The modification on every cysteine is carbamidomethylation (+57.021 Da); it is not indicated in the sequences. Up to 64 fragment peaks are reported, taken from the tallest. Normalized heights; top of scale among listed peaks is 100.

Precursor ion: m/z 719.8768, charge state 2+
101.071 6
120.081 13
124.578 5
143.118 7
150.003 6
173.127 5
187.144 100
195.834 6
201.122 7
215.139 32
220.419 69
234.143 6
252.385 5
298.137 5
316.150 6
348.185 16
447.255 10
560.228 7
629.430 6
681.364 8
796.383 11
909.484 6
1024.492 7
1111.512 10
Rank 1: TILSDIDSFVNSK
ID confidence: high
Formula: C63H103N15O23
Error: +2.7 ppm
Bonds covered: 9 of 12
From protein: FACT complex subunit (PF3D7_0517400, Q8I3T4)
Position in protein: 1024-1036
Observed mass: 1437.739 Da
Fragment matches:
120.081 → imm F
173.127 → internal LS-CO
187.144 → a2+
201.122 → internal LS
215.139 → b2+
234.143 → y2+
298.137 → internal LSD-H2O
316.150 → internal LSD
348.185 → y3+
447.255 → y4+
681.364 → y6+
796.383 → y7+
909.484 → y8+
1024.492 → y9+
1111.512 → y10+

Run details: This one is from Plasmodium falciparum 3D7. Peptides were generated by digestion with trypsin. Acquisition details: instrument Q Exactive HF, fragmentation HCD.